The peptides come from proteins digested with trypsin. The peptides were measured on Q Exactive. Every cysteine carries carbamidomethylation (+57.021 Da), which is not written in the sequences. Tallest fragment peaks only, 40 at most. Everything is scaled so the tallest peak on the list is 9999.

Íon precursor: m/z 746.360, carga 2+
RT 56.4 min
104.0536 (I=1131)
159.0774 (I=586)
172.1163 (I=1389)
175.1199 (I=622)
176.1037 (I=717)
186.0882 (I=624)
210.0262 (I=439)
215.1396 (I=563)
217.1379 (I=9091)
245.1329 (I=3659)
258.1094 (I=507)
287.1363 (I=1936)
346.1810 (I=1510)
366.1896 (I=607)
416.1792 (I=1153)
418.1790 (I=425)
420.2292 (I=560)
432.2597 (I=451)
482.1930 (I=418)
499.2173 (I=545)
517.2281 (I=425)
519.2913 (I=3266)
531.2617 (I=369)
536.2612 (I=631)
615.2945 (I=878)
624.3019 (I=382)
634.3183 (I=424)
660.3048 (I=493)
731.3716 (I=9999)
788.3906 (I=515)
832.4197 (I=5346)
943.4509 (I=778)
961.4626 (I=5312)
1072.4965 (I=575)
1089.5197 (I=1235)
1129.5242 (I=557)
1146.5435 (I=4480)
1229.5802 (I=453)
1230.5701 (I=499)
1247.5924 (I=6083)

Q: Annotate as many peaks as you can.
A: y1 +R at 175.1199 | y4 +GSI at 432.2597 | y5 +S at 519.2913 | y6 +D at 634.3183 | y7 +P at 731.3716 | y7^2 at 366.1896 | y8 +T at 832.4197 | y9 +E at 961.4626 | y10 +Q at 1089.5197 | y11 +G at 1146.5435 | y12 +T at 1247.5924 | y12^2 at 624.3019 | b2 +MI at 245.1329 | b3 +T at 346.1810 | b5 +GQ at 531.2617 | b6 +E at 660.3048 | y9-H2O at 943.4509 | y10-NH3 at 1072.4965 | y10-H2O^2 at 536.2612 | y11-NH3 at 1129.5242 | y12-H2O at 1229.5802 | y12-NH3 at 1230.5701 | y12-H2O^2 at 615.2945 | a2 at 217.1379 | internal TG at 159.0774 | internal GQ at 186.0882 | internal IT at 215.1396 | internal QE at 258.1094 | internal TGQ at 287.1363 | internal TGQE at 416.1792 | immonium M at 104.0536

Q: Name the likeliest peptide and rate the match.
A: MITGQETPDSGSIR, 0.99

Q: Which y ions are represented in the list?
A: y1, y4, y5, y6, y7, y8, y9, y10, y11 and y12.

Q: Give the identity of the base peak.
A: m/z 731.3716 represents y7, namely the last 7 residues (PDSGSIR), charge 1+.

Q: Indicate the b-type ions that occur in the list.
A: b2, b3, b5 and b6.

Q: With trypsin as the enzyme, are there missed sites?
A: No site was missed.